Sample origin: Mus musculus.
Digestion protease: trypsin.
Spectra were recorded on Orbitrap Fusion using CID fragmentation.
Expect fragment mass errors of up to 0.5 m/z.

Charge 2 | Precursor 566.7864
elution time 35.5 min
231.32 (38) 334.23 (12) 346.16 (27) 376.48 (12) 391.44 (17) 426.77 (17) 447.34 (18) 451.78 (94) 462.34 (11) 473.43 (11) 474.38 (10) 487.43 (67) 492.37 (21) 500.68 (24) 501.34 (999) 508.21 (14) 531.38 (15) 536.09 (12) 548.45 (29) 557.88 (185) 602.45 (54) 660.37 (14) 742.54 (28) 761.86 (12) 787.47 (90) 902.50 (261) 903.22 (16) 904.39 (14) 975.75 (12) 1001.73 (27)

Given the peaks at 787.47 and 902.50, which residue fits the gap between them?
That is a gap of 115.03, so it matches aspartate (D) (residue mass 115.03).

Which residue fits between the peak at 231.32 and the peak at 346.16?
Peak-to-peak difference 114.84; matches aspartate (D), residue mass 115.03.

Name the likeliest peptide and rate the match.
[TMT6plex]-DQEGQDVL (0.99)

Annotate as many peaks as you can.
902.50: b6, 557.88: precursor-H2O++, 787.47: b5, 602.45: b3, 231.32: y2, 346.16: y3, 1001.73: b7

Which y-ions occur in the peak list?
y2 and y3.